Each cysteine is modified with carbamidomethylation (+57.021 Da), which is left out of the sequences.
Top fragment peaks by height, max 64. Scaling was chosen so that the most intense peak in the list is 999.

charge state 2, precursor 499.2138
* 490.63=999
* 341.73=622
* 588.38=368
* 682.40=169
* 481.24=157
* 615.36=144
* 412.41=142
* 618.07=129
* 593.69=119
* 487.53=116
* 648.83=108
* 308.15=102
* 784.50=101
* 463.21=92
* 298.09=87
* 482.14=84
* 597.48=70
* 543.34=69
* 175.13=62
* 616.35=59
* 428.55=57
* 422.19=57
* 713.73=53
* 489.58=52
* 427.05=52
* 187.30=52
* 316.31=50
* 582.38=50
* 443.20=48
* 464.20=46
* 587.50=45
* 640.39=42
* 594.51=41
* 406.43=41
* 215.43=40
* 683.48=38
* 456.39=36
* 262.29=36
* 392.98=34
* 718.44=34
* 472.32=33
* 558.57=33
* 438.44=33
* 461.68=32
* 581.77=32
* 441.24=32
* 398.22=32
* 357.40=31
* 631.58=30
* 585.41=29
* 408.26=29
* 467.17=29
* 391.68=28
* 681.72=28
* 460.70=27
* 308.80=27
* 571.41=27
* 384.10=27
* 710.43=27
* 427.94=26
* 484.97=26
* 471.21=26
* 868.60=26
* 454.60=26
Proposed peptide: EWPYCSR (99%)
Modifications: only the fixed ones
Formula: C44H60N12O13S
Calculated monoisotopic mass: 996.4124 Da
Cleavages seen: 4 of 6
Protein: Syntaxin-binding protein 3 (Stxbp3, Q60770)
Residues: 494-500
Protein's organism: Mus musculus
Residues the ladder does not order: E1-W2, P3-Y4
What each peak is:
* 490.63=999 precursor-H2O 2+
* 341.73=622 y5 2+
* 588.38=368 none
* 682.40=169 y5
* 481.24=157 none
* 615.36=144 none
* 412.41=142 none
* 618.07=129 none
* 593.69=119 none
* 487.53=116 none
* 648.83=108 none
* 308.15=102 none
* 784.50=101 none
* 463.21=92 none
* 298.09=87 b2-H2O
* 482.14=84 none
* 597.48=70 none
* 543.34=69 none
* 175.13=62 y1
* 616.35=59 none
* 428.55=57 none
* 422.19=57 y3
* 713.73=53 none
* 489.58=52 none
* 427.05=52 none
* 187.30=52 none
* 316.31=50 none
* 582.38=50 none
* 443.20=48 none
* 464.20=46 none
* 587.50=45 none
* 640.39=42 none
* 594.51=41 none
* 406.43=41 none
* 215.43=40 none
* 683.48=38 y5 iso1
* 456.39=36 none
* 262.29=36 y2
* 392.98=34 none
* 718.44=34 none
* 472.32=33 none
* 558.57=33 none
* 438.44=33 none
* 461.68=32 none
* 581.77=32 none
* 441.24=32 none
* 398.22=32 none
* 357.40=31 none
* 631.58=30 none
* 585.41=29 none
* 408.26=29 none
* 467.17=29 none
* 391.68=28 none
* 681.72=28 none
* 460.70=27 none
* 308.80=27 none
* 571.41=27 none
* 384.10=27 none
* 710.43=27 none
* 427.94=26 none
* 484.97=26 none
* 471.21=26 none
* 868.60=26 none
* 454.60=26 none

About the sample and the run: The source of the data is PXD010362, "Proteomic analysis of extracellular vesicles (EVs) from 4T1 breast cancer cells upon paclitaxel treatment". Material from Mus musculus was analysed. Experimental condition: strain: 4T1; material: extracellular vesicles; treatment: paclitaxel; time: 72 h; medium: EV-depleted medium with 5% FBS. MS/MS acquired on LTQ Orbitrap Elite. Fragment masses are of low resolution, good to about 0.5 m/z.